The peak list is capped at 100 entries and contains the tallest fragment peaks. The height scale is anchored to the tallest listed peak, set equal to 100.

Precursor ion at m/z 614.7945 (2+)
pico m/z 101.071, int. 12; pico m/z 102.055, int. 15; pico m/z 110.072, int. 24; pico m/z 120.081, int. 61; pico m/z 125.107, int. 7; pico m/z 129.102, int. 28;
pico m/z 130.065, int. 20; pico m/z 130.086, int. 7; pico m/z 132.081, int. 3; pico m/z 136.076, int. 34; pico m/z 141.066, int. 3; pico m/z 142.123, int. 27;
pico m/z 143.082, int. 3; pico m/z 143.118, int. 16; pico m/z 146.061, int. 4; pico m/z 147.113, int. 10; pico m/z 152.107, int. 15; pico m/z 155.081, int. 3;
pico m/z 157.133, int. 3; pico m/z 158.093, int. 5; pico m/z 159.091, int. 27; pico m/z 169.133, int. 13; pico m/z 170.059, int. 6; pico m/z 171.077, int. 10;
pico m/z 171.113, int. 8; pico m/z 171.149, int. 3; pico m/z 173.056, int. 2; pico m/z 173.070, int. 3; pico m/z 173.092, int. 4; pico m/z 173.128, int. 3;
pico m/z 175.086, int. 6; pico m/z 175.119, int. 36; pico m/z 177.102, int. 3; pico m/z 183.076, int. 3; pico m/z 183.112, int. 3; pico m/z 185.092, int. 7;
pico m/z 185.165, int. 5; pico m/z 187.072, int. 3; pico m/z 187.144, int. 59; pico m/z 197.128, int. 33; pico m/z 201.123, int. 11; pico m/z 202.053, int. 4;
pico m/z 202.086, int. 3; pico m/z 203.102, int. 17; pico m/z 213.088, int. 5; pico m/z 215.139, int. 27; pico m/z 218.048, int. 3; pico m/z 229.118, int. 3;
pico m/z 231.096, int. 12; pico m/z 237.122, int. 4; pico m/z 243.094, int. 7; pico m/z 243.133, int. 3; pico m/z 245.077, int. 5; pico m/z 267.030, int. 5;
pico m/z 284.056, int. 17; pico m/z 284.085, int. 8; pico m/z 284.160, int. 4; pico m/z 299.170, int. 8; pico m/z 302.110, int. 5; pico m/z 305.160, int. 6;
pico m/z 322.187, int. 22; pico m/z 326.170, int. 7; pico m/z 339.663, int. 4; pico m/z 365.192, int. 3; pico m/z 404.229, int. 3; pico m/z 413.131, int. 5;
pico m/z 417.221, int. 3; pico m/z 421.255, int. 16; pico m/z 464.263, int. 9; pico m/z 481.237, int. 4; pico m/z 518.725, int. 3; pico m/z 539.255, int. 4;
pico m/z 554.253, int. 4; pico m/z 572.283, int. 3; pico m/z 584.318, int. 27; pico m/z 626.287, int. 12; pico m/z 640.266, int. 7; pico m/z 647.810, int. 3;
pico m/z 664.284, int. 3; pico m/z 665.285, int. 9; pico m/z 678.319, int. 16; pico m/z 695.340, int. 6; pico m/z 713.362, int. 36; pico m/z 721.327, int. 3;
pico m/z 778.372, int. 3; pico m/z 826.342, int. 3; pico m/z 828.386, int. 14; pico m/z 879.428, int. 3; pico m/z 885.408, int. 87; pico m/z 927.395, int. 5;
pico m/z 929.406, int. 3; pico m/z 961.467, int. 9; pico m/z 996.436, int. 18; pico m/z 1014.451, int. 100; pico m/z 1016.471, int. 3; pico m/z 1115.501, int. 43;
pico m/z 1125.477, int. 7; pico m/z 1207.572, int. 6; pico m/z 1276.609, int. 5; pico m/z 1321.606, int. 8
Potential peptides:
1) LTEGDEYVFR 99%
Mods: none
Calculated mass: 1227.5772 Da
From protein: Titin isoform X1 (ttn.1, A0AC58GHJ4)
Measured neutral mass: 1227.574 Da
Matched peaks:
ion	m/z
E immonium	102.055
F immonium	120.081
Y immonium	136.076
y(1)-NH3	158.093
internal-GD	173.056
y(1)	175.119
internal-EG	187.072
a(2)	187.144
b(2)-H2O	197.128
internal-TE-CO	203.102
internal-TE-H2O	213.088
b(2)	215.139
internal-TE	231.096
internal-DE	245.077
y(2)-NH3	305.160
y(2)	322.187
b(3)-H2O	326.170
y(3)-NH3	404.229
y(3)	421.255
y(4)	584.318
y(5)	713.362
y(6)	828.386
y(7)	885.408
y(8)-H2O	996.436
y(8)	1014.451
y(9)	1115.501

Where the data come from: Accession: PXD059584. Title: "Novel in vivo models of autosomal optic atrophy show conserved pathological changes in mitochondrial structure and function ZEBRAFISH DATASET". Species: Danio rerio. The study tests how loss of Opa1, the gene behind autosomal optic atrophy, affects mitochondrial proteins in vivo, using zebrafish opa1 crispant larvae. Heads of opa1 crispant and buffer-injected control larvae at about 123 hours post fertilisation were compared by label-free proteomics. Sample details: material: larval heads. Enzymatic digestion was performed using trypsin. The mass spectrometer used for acquisition was Q Exactive. These are deconvoluted peaks, so an ion of higher charge, the precursor included, can appear at its 1+ m/z.